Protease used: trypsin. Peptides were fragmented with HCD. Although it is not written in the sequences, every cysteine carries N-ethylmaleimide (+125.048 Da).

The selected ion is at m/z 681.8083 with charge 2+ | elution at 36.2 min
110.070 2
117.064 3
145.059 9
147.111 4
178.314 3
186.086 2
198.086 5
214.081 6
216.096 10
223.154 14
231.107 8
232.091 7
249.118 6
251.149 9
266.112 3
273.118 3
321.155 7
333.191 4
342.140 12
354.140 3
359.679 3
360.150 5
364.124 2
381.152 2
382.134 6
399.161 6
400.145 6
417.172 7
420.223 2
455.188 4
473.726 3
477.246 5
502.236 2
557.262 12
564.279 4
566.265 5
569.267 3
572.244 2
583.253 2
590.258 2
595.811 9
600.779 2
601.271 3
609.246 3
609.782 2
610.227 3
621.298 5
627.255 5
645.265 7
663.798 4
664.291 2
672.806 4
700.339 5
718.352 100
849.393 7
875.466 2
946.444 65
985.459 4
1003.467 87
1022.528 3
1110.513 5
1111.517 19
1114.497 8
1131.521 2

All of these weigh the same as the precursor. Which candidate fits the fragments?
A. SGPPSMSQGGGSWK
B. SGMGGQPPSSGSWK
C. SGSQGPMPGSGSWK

SGSQGPMPGSGSWK, candidate C. Matched b and y fragment ions: 6 for A, 7 for B and 21 for C.

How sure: high, 99%
Labelled peaks: 117.064 (a2); 145.059 (b2); 147.111 (y1); 186.086 (internal QG); 198.086 (internal SQ-H2O); 214.081 (b3-H2O); 216.096 (internal SQ); 232.091 (b3); 273.118 (internal GSQ); 333.191 (y2); 342.140 (b4-H2O); 359.679 (y7(2+)); 360.150 (b4); 399.161 (b5-H2O); 400.145 (b5-NH3); 417.172 (b5); 420.223 (y3); 473.726 (y9(2+)); 477.246 (y4); 502.236 (y10(2+)); 557.262 (y11-H2O(2+)); 564.279 (y5); 566.265 (y11(2+)); 572.244 (internal PGSGSW); 600.779 (y12-H2O(2+)); 601.271 (y12-NH3(2+)); 609.782 (y12(2+)); 621.298 (y6); 627.255 (b7-H2O); 645.265 (b7); 672.806 (parent-H2O(2+)); 700.339 (y7-H2O); 718.352 (y7); 849.393 (y8); 946.444 (y9); 985.459 (y10-H2O); 1003.467 (y10); 1114.497 (y11-NH3); 1131.521 (y11)